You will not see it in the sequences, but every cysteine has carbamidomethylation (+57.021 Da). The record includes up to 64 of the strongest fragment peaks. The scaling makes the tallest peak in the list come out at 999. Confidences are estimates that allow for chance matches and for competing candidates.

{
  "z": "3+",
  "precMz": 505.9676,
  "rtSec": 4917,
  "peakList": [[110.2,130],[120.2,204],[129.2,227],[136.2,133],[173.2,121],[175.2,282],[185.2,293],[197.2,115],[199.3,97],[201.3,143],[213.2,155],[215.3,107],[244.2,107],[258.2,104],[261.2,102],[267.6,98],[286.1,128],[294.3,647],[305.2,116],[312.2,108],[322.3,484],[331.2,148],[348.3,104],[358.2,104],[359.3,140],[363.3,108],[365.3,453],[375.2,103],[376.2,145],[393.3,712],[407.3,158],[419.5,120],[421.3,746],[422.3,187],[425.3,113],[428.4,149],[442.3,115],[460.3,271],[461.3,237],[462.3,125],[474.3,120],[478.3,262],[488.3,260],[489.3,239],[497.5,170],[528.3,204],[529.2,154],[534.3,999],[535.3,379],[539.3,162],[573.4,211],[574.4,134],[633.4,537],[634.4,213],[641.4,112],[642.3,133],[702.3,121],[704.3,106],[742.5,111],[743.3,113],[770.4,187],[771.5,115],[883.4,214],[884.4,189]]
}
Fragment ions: 175.2 -> y1 +R | 322.3 -> y2 +F | 421.3 -> y3 +V | 534.3 -> y4 +I | 633.4 -> y5 +V | 573.4 -> y10++ | 770.4 -> b7 | 883.4 -> b8 +L | 442.3 -> b8++ | 120.2 -> imm. F | 422.3 -> y3 isotope | 535.3 -> y4 isotope | 634.4 -> y5 isotope | 771.5 -> b7 isotope
Candidates, best first:
1. IKEQVDGLVIVFR (0.99)
Modified residues: none
Molecular formula: C70H118N18O19
Matched intensity: 36%
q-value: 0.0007
Protein match: Putative tail sheath protein (SPN3US_0256, G5DEZ9)
Taxon: Salmonella phage
Residues whose order the peaks leave open: I1-E3, Q4-G7

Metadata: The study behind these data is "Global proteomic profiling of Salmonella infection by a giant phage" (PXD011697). Species of origin: Salmonella phage SPN3US. Sample details: material: cells; medium: M9CA medium with glucose. The sample was digested using trypsin. The instrument in this experiment was Orbitrap Fusion Lumos. The fragment scans are low resolution (about ±0.5 m/z).